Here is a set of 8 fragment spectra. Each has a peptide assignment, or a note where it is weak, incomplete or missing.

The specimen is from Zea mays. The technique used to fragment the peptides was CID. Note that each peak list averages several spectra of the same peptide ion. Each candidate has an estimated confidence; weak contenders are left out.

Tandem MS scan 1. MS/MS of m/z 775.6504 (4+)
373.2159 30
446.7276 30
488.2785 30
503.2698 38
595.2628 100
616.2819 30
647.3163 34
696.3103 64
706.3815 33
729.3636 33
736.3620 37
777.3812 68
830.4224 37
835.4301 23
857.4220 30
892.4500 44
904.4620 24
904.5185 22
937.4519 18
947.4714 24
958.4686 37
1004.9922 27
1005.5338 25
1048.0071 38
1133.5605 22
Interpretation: KQHEVNVGISNSFGFGGHNSVVVFAPFKP - 90%
Ion assignments:
373.2159 30 y3-H2O
446.7276 30 b8(2+)
488.2785 30 y4
503.2698 38 b9(2+)
595.2628 100 ?
616.2819 30 ?
647.3163 34 b12(2+)
696.3103 64 ?
706.3815 33 y6
729.3636 33 ?
736.3620 37 b6
777.3812 68 ?
830.4224 37 y16(2+)
835.4301 23 b7
857.4220 30 ?
892.4500 44 b8
904.4620 24 ?
904.5185 22 y8
937.4519 18 ?
947.4714 24 y18(2+)
958.4686 37 ?
1004.9922 27 ?
1005.5338 25 b9
1048.0071 38 y20(2+)
1133.5605 22 ?

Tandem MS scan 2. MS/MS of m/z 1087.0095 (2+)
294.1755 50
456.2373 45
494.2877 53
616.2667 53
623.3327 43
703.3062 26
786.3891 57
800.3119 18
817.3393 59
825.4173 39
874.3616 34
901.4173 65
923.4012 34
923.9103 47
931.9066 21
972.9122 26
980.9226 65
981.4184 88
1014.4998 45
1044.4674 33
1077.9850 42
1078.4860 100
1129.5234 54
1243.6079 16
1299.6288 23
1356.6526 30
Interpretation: IVDQC(+57.02)SNGGLDLDYETVFK - 99%
Ion assignments:
294.1755 50 y2
456.2373 45 b4
494.2877 53 y4
616.2667 53 b5
623.3327 43 y5
703.3062 26 b6
786.3891 57 y6
800.3119 18 b7-NH3
817.3393 59 b7
825.4173 39 ?
874.3616 34 b8
901.4173 65 y7
923.4012 34 y16(2+)
923.9103 47 y16(2+) M+1
931.9066 21 ?
972.9122 26 ?
980.9226 65 y17(2+)
981.4184 88 y17(2+) M+1
1014.4998 45 y8
1044.4674 33 b10
1077.9850 42 precursor-H2O(2+)
1078.4860 100 precursor-NH3(2+)
1129.5234 54 y9
1243.6079 16 ?
1299.6288 23 y11
1356.6526 30 y12

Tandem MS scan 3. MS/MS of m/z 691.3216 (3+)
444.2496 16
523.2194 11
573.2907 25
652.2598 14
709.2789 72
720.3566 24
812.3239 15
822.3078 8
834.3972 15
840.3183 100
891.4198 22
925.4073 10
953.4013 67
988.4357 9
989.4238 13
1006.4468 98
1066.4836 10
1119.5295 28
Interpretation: HAQDAEGMLIN(+0.98)GNFETAPR - 99%
Ion assignments:
444.2496 16 y4
523.2194 11 b5
573.2907 25 y5
652.2598 14 b6
709.2789 72 b7
720.3566 24 y6
812.3239 15 a8
822.3078 8 b8-H2O
834.3972 15 y7
840.3183 100 b8
891.4198 22 y8
925.4073 10 a9
953.4013 67 b9
988.4357 9 y9-H2O
989.4238 13 y9-NH3
1006.4468 98 y9
1066.4836 10 b10
1119.5295 28 y10

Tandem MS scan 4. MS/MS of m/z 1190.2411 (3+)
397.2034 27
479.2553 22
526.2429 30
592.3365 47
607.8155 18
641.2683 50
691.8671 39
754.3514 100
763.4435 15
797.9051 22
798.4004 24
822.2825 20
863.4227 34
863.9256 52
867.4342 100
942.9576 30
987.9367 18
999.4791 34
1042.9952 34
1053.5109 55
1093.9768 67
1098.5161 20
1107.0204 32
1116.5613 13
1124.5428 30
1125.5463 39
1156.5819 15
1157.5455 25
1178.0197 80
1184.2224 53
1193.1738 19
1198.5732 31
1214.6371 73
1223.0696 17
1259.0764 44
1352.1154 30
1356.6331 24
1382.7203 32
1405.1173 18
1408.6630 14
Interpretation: IHDLIGIHTDVPAPDMGTNSQTMAWILDEYSK - 99%
Ion assignments:
397.2034 27 y3
479.2553 22 b4
526.2429 30 y4
592.3365 47 b5
607.8155 18 ?
641.2683 50 y5
691.8671 39 b13(2+)
754.3514 100 y6
763.4435 15 ?
797.9051 22 b15(2+)
798.4004 24 b15(2+) M+1
822.2825 20 ?
863.4227 34 b16(2+)
863.9256 52 b16(2+) M+1
867.4342 100 y7
942.9576 30 ?
987.9367 18 y17(2+)
999.4791 34 b19(2+)
1042.9952 34 b20(2+)
1053.5109 55 y8
1093.9768 67 y19(2+)
1098.5161 20 b21-NH3(2+)
1107.0204 32 b21(2+)
1116.5613 13 ?
1124.5428 30 y9
1125.5463 39 y9 M+1
1156.5819 15 ?
1157.5455 25 b22(2+)
1178.0197 80 y21(2+)
1184.2224 53 precursor-H2O(3+)
1193.1738 19 ?
1198.5732 31 ?
1214.6371 73 b11
1223.0696 17 b23(2+)
1259.0764 44 ?
1352.1154 30 ?
1356.6331 24 y11
1382.7203 32 b13
1405.1173 18 ?
1408.6630 14 ?

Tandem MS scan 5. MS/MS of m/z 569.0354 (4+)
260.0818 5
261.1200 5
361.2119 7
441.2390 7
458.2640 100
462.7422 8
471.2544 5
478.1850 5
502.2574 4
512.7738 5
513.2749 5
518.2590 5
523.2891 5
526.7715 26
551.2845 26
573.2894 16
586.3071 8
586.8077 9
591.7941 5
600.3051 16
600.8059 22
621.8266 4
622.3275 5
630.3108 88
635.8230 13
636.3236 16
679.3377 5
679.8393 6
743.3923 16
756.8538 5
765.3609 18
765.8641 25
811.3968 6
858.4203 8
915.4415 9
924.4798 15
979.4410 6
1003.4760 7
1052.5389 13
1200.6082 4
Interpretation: KVEGHPYLQ(+0.98)FASGDIGDPSVR - 99%
Ion assignments:
260.0818 5 SGD internal
261.1200 5 PY internal
361.2119 7 y3
441.2390 7 y4-NH3
458.2640 100 y4
462.7422 8 b8(2+)
471.2544 5 ?
478.1850 5 ?
502.2574 4 ?
512.7738 5 ?
513.2749 5 ?
518.2590 5 b9-H2O(2+)
523.2891 5 a5
526.7715 26 ?
551.2845 26 b5
573.2894 16 y5
586.3071 8 ?
586.8077 9 ?
591.7941 5 b10-H2O(2+)
600.3051 16 ?
600.8059 22 b10(2+)
621.8266 4 ?
622.3275 5 ?
630.3108 88 y6
635.8230 13 ?
636.3236 16 b11(2+)
679.3377 5 ?
679.8393 6 b12(2+)
743.3923 16 y7
756.8538 5 b14-H2O(2+)
765.3609 18 ?
765.8641 25 b14(2+)
811.3968 6 b7
858.4203 8 y8
915.4415 9 y9
924.4798 15 b8
979.4410 6 ?
1003.4760 7 ?
1052.5389 13 ?
1200.6082 4 ?

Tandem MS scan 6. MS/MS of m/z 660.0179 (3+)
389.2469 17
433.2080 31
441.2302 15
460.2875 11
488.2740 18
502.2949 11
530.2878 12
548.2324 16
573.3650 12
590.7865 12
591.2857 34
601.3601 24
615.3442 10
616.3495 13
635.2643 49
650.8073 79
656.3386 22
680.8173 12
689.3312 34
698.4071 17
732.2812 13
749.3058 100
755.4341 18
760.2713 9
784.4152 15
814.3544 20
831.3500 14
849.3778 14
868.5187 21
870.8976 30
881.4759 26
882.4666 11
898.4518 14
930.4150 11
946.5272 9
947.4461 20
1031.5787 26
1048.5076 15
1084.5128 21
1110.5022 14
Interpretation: IAFVGLPGLYVVNSDGSGGR - 99%
Ion assignments:
389.2469 17 ?
433.2080 31 y5
441.2302 15 ?
460.2875 11 a5
488.2740 18 b5
502.2949 11 ?
530.2878 12 PGLYV internal
548.2324 16 y6
573.3650 12 a6
590.7865 12 ?
591.2857 34 ?
601.3601 24 b6
615.3442 10 ?
616.3495 13 ?
635.2643 49 y7
650.8073 79 ?
656.3386 22 ?
680.8173 12 y14-NH3(2+)
689.3312 34 y14(2+)
698.4071 17 b7
732.2812 13 y8-NH3
749.3058 100 y8
755.4341 18 b8
760.2713 9 ?
784.4152 15 ?
814.3544 20 ?
831.3500 14 y9-NH3
849.3778 14 ?
868.5187 21 b9
870.8976 30 ?
881.4759 26 ?
882.4666 11 ?
898.4518 14 ?
930.4150 11 y10-NH3
946.5272 9 ?
947.4461 20 y10
1031.5787 26 b10
1048.5076 15 ?
1084.5128 21 ?
1110.5022 14 y11

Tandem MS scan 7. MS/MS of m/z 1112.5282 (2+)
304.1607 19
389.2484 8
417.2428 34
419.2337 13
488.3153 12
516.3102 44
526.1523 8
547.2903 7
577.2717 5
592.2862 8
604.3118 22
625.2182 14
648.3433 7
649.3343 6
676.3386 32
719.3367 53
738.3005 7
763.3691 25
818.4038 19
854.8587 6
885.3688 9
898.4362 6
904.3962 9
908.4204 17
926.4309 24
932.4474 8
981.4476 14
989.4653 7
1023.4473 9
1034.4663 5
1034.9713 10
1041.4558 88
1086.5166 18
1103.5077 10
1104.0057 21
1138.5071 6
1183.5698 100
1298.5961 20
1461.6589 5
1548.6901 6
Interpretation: GVFIVC(+57.02)SYDPPGNVN(+0.98)GQRPF - 99%
Ion assignments:
304.1607 19 b3
389.2484 8 a4
417.2428 34 b4
419.2337 13 y3
488.3153 12 a5
516.3102 44 b5
526.1523 8 C(+57.02)SYD internal
547.2903 7 y4
577.2717 5 ?
592.2862 8 y11(2+)
604.3118 22 y5
625.2182 14 ?
648.3433 7 a6
649.3343 6 ?
676.3386 32 b6
719.3367 53 y6
738.3005 7 ?
763.3691 25 b7
818.4038 19 y7
854.8587 6 y15(2+)
885.3688 9 ?
898.4362 6 a8
904.3962 9 y16(2+)
908.4204 17 b8-H2O
926.4309 24 b8
932.4474 8 y8
981.4476 14 b18(2+)
989.4653 7 y9
1023.4473 9 b9-H2O
1034.4663 5 y18(2+)
1034.9713 10 y18(2+) M+1
1041.4558 88 b9
1086.5166 18 y10
1103.5077 10 precursor-H2O(2+)
1104.0057 21 precursor-NH3(2+)
1138.5071 6 b10
1183.5698 100 y11
1298.5961 20 y12
1461.6589 5 y13
1548.6901 6 y14

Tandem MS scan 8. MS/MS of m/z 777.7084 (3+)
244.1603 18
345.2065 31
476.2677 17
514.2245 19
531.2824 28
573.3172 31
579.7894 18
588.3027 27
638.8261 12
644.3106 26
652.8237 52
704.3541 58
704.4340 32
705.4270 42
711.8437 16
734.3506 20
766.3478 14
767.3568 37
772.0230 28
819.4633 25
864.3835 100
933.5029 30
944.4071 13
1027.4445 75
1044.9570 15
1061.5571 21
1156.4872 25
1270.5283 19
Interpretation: ILNHLIN(+0.98)NQNEYC(+57.02)MEVTPK - 50%; else ILN(+0.98)HLINNQNEYC(+57.02)MEVTPK - 45%
Localization is not certain.
Ion assignments, taking the likeliest candidate:
244.1603 18 y2
345.2065 31 y3
476.2677 17 ?
514.2245 19 y8(2+)
531.2824 28 b9(2+)
573.3172 31 y5
579.7894 18 b10-NH3(2+)
588.3027 27 b10(2+)
638.8261 12 ?
644.3106 26 b11-NH3(2+)
652.8237 52 b11(2+)
704.3541 58 y6
704.4340 32 b6
705.4270 42 ?
711.8437 16 ?
734.3506 20 b12(2+)
766.3478 14 ?
767.3568 37 ?
772.0230 28 precursor-NH3(3+)
819.4633 25 b7
864.3835 100 y7
933.5029 30 b8
944.4071 13 b15(2+)
1027.4445 75 y8
1044.9570 15 ?
1061.5571 21 b9
1156.4872 25 y9
1270.5283 19 y10